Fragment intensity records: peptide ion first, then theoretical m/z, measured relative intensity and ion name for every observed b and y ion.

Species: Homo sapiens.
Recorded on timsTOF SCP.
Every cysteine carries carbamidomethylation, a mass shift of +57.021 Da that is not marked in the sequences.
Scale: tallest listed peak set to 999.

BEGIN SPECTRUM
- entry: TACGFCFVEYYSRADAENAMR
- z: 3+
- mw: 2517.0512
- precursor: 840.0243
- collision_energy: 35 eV
     Mass Intensity annotation
=============================
  333.123       692        b3
  390.144       742        b4
  491.239       831        y4
  537.213       910        b5
  560.762       504     y10^2
  642.294       930     y11^2
  691.319       623        y6
  697.243       465        b6
  723.825       554     y12^2
  788.346       574     y13^2
  806.346       702        y7
  837.881       326     y14^2
  844.312       445        b7
  856.863       999     b14^2
  877.383       366        y8
  911.415       564     y15^2
  914.377       485     b15^2
  991.430       495     y16^2
 1064.964       495     y17^2
 1093.475       851     y18^2
 1173.490       267     y19^2
END SPECTRUM

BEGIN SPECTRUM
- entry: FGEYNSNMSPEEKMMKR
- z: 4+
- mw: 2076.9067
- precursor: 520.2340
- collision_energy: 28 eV
     Mass Intensity annotation
=============================
  411.720       571      y6^2
  434.254       234        y3
  524.768       999      y8^2
  565.295       506        y4
  568.284       999      y9^2
  633.804       869     y10^2
  690.825       571     y11^2
  693.390       688        y5
  812.321       376        b7
  951.475       675        y7
END SPECTRUM

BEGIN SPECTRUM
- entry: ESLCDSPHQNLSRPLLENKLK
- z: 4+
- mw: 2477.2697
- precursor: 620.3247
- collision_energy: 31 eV
     Mass Intensity annotation
=============================
  217.082       465        b2
  260.197       379        y2
  477.803       439      y8^2
  502.335       732        y4
  555.853       655      y9^2
  599.369        77     y10^2
  631.377       353        y5
  655.911       999     y11^2
  712.933       362     y12^2
  744.461       508        y6
  776.962       465     y13^2
  845.492       792     y14^2
  894.018       465     y15^2
  937.534       215     y16^2
  954.598       190        y8
END SPECTRUM

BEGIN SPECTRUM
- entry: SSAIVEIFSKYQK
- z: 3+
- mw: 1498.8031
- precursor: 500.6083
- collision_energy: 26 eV
     Mass Intensity annotation
=============================
  246.108       462        b3
  438.235       269        y3
  457.261       512      y7^2
  521.782       999      y8^2
  566.330        76        y4
  571.316       579      y9^2
  587.304       806        b6
  627.858       428     y10^2
  653.362       495        y5
  663.377       638     y11^2
  706.893       445     y12^2
  800.430       638        y6
  913.514       445        y7
 1042.557       160        y8
END SPECTRUM